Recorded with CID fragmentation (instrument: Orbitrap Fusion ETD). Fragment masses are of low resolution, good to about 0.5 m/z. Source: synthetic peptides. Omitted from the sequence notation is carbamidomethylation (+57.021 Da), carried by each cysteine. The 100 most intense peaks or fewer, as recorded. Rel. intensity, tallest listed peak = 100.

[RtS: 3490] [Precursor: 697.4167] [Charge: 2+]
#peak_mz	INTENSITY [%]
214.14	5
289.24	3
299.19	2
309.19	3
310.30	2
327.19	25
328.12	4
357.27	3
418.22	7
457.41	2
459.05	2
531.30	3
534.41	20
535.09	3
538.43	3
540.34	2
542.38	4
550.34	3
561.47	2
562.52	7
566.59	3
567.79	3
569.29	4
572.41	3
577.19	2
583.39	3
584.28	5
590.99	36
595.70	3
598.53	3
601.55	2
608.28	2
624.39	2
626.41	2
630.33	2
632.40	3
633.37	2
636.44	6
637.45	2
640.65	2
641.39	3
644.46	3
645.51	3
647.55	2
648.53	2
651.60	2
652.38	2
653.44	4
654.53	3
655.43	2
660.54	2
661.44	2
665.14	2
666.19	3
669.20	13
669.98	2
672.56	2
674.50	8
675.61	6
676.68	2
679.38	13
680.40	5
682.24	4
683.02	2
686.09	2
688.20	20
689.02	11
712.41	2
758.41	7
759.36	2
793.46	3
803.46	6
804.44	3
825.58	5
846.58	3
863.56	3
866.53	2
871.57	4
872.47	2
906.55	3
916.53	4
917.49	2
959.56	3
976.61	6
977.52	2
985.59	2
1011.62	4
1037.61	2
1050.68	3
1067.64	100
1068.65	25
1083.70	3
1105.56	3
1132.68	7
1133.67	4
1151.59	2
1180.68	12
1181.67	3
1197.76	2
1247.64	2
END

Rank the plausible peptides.
VLPVLNNLLENR
Confidence in the match: 99%

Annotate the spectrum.
1067.64: y9-NH3 | 590.99: y10^2 | 1068.65: y9-NH3 M+1 | 688.20: parent-H2O^2 | 418.22: y3 | 758.41: y6 | 636.44: b6 | 976.61: b9 | 531.30: y4 | 1105.56: b10 | 863.56: b8 | 959.56: b9-NH3 | 644.46: y5 | 289.24: y2 | 846.58: b8-NH3 | 977.52: b9 M+1 | 626.41: y5-H2O | 985.59: y8 | 637.45: b6 M+1 | 759.36: y6 M+1

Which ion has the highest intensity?
mz=1067.64; ion=y9-NH3; description=the last 9 residues (VLNNLLENR), charge 1+ after loss of ammonia

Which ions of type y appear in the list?
y2, y3, y4, y5, y6, y8 and y10.

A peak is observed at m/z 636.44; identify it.
That's b6 at m/z 636.44, in other words the first 6 residues (VLPVLN), charge 1+.

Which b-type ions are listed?
b6, b8, b9 and b10.